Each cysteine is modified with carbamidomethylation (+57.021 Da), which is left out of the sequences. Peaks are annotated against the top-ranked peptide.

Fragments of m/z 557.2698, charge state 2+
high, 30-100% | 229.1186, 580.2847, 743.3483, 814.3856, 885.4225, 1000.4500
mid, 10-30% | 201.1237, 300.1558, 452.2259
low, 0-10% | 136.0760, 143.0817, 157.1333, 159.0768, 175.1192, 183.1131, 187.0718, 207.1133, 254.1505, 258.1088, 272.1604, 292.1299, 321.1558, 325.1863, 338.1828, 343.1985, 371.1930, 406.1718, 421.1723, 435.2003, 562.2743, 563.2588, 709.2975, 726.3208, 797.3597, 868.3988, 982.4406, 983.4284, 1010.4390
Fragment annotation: 136.0760 -> immonium Y; 143.0817 -> int(AA); 159.0768 -> int(DA-CO); 175.1192 -> y1; 187.0718 -> int(DA); 201.1237 -> a2; 229.1186 -> b2; 258.1088 -> int(DAA); 272.1604 -> a3; 292.1299 -> int(YQ); 300.1558 -> b3; 321.1558 -> y2-NH3; 338.1828 -> y2; 343.1985 -> a4; 371.1930 -> b4; 406.1718 -> int(YQN); 421.1723 -> int(DAAY); 435.2003 -> y3-NH3; 452.2259 -> y3; 562.2743 -> y4-H2O; 563.2588 -> y4-NH3; 580.2847 -> y4; 726.3208 -> y5-NH3; 743.3483 -> y5; 797.3597 -> y6-NH3; 814.3856 -> y6; 868.3988 -> y7-NH3; 885.4225 -> y7; 982.4406 -> y8-H2O; 983.4284 -> y8-NH3; 1000.4500 -> y8
Rank 1: IDAAYQNYR [near certain, 99%]
PTMs: none; Monoisotopic mass: 1112.5251 Da; Cleavages seen: 8 of 8; Organism: Trichoplusia ni; Measured neutral mass: 1112.525 Da; Stretches of unproven order: none

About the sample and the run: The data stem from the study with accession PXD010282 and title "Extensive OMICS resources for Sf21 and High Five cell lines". Species listed for the study: Spodoptera frugiperda and Trichoplusia ni. Recorded for this sample: strain: High Five; material: cells; extract: tryptic peptides, high pH reversed-phase prefractionated; method: MaxQuant Andromeda peak list, HCD FTMS. The enzyme used for digestion was trypsin. Charge deconvolution was applied to those fragments whose charge was readable.